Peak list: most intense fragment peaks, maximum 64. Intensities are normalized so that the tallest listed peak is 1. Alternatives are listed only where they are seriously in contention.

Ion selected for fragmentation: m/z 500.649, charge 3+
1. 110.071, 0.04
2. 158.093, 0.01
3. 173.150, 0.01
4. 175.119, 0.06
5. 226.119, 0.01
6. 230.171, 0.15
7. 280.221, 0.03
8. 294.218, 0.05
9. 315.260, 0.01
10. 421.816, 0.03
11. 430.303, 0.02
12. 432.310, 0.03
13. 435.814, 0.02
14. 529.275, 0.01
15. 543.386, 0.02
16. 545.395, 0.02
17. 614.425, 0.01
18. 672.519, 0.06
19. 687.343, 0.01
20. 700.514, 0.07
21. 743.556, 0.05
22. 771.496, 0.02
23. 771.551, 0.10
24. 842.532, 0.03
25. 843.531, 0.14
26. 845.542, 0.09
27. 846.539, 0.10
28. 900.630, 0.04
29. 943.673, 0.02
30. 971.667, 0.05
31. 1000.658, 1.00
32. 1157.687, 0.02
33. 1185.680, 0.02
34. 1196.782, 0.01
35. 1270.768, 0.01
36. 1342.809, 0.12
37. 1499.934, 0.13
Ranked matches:
1) [+229.1629]-IK[+229.1629]ISAPQER (strong)
Chemical formula: C61[13C]8H120N16[15N]2O18 | Share of listed intensity explained: 25% | Backbone bonds with an ion: 7 of 8 | Species: Homo sapiens | Precursor neutral mass: 1498.925 Da | Residues whose order the peaks leave open: P6-Q7
Labelled peaks:
158.093: y1-17
175.119: y1
230.171: whole tag
315.260: a1
529.275: y4
672.519: a2
687.343: y6
700.514: b2
900.630: b4
943.673: a5
971.667: b5
1157.687: y8
1196.782: b7
1499.934: precursor

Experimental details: Biological source: Homo sapiens. Conditions of this sample: strain: iPSC line with NKX2-1 GFP and SFTPC tdTomato reporters; material: iPSC-derived alveolar epithelial type 2 cells; genotype: doxycycline-inducible KRAS G12D in AAVS1; extract: whole proteome; tmt mix: doxycycline vs vehicle. Proteins were subjected to digestion with trypsin. Spectra from Q Exactive HF-X. Fragments with a clear isotope pattern were recalculated as singly charged ions.